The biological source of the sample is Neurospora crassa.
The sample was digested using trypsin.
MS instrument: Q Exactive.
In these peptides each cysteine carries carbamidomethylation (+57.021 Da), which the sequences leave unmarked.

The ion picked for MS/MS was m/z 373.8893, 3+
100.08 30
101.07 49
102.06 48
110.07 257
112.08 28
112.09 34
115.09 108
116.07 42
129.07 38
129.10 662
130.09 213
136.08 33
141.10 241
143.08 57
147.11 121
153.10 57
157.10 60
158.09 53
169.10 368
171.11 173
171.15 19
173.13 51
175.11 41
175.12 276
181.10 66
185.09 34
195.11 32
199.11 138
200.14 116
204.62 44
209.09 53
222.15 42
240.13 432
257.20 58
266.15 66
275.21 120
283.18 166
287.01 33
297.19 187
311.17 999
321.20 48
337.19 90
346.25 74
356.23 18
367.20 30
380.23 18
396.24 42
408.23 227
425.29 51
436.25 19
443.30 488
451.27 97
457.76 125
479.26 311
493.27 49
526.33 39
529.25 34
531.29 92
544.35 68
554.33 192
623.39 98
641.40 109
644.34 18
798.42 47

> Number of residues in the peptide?
12 residues in total.

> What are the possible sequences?
PAAAPAPTPAKK
Conf.: 99%
Not ruled out: none

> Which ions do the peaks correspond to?
115.09 -> int. AA-CO, 129.10 -> y1-H2O, 130.09 -> y1-NH3, 141.10 -> a2, 143.08 -> int. AA, 147.11 -> y1, 169.10 -> b2, 171.11 -> int. PT-CO, 181.10 -> int. PT-H2O, 199.11 -> int. PT, 200.14 -> int. AK, 222.15 -> y4^2, 240.13 -> b3, 257.20 -> y2-H2O, 266.15 -> int. PAP, 275.21 -> y2, 283.18 -> a4, 297.19 -> int. PAK, 311.17 -> b4, 321.20 -> y6^2, 337.19 -> int. APAP, 346.25 -> y3, 367.20 -> int. PAPT, 380.23 -> a5, 396.24 -> y8-H2O^2, 408.23 -> b5, 425.29 -> y4-H2O, 443.30 -> y4, 451.27 -> a6, 479.26 -> b6, 526.33 -> y5-H2O, 544.35 -> y5, 623.39 -> y6-H2O, 641.40 -> y6

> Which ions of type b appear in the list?
b2, b3, b4, b5 and b6.

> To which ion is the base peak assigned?
The peak at m/z 311.17 is the ion b4, which here means the first 4 residues (PAAA), charge 1+.